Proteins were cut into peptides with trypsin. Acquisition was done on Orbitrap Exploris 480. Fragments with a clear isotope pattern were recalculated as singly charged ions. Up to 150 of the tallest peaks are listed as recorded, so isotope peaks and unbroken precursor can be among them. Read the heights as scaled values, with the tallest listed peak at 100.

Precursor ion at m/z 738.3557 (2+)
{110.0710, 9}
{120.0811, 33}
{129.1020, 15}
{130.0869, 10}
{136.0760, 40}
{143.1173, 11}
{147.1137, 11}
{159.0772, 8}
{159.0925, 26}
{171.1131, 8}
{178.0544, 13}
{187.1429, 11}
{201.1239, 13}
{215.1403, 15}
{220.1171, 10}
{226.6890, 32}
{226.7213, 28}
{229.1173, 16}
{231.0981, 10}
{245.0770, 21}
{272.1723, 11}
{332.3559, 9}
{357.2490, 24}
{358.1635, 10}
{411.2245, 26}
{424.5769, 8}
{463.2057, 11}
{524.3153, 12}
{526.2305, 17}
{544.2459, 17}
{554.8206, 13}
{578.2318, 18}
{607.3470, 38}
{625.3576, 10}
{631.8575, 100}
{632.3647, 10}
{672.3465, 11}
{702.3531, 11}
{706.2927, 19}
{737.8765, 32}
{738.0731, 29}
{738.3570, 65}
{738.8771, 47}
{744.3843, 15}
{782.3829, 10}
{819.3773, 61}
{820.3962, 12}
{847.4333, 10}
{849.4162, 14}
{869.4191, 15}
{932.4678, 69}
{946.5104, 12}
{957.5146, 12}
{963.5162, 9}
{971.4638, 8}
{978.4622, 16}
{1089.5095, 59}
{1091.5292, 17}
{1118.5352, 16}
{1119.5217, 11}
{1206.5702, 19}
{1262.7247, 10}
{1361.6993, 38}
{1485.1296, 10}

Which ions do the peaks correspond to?
463.2057 y3+ +QC(cam)R, 578.2318 y4+ +D, 706.2927 y5+ +Q, 819.3773 y6+ +L, 932.4678 y7+ +I, 1118.5352 y8+ +W, 245.0770 b2+ +ED, 358.1635 b3+ +L, 544.2459 b4+ +W, 526.2305 b4-H2O+, 159.0925 imm W

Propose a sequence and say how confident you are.
EDLWILQDQC(cam)R
Certainty: 90%
Close rivals: -

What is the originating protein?
Condensin-2 complex subunit D3 (NCAPD3, P42695), residues 579 to 589.

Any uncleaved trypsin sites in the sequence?
It has none.